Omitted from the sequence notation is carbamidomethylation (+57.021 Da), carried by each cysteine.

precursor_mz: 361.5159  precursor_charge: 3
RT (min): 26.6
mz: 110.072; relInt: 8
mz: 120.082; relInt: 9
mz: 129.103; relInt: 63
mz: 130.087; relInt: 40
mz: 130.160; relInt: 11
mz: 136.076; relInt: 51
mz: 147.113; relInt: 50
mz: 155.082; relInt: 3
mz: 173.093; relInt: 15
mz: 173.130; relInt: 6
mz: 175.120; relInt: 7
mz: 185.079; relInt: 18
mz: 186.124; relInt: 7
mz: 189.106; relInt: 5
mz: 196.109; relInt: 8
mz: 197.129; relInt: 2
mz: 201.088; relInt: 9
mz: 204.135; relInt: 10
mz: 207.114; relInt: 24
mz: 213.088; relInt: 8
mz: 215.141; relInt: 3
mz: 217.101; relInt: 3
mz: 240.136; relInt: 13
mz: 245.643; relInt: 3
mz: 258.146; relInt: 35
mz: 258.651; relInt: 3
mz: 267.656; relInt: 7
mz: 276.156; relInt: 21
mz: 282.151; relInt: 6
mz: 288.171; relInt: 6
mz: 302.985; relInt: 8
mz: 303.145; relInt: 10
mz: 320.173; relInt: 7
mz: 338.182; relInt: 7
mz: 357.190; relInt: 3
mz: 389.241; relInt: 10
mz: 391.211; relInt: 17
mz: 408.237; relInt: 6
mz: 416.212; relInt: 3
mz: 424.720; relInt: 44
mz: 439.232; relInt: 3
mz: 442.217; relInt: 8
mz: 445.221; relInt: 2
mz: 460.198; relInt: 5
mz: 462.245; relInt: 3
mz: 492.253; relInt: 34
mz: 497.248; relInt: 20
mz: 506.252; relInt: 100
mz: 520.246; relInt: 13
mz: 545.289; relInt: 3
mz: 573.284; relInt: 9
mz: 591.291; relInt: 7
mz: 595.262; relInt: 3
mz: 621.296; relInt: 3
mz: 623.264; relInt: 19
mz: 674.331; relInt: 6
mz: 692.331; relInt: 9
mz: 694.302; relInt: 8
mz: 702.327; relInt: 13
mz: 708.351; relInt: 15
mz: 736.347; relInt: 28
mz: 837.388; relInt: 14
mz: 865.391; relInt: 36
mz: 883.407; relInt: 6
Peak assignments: 147.113 [y1] | 276.156 [y2] | 282.151 [y4²⁺] | 692.331 [y5] | 424.720 [y6²⁺] | 506.252 [y7²⁺] | 391.211 [b3] | 196.109 [b3²⁺] | 520.246 [b4] | 129.103 [y1-H2O] | 130.087 [y1-NH3] | 258.146 [y2-H2O] | 545.289 [y4-H2O] | 674.331 [y5-H2O] | 416.212 [y6-NH3²⁺] | 497.248 [y7-H2O²⁺] | 217.101 [b2-H2O] | 460.198 [b7-NH3²⁺] | 207.114 [a2] | 492.253 [a4] | 136.076 [immonium Y]
What it could be:
  AYRERMEK, probability 0.90
PTMs: none; Molecular formula: C45H75N15O14S; Monoisotopic mass: 1081.5339 Da; Precursor neutral mass: 1081.526 Da; Order taken from the database: R5-M6

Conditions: Species of origin: Homo sapiens. Fragmentation = HCD.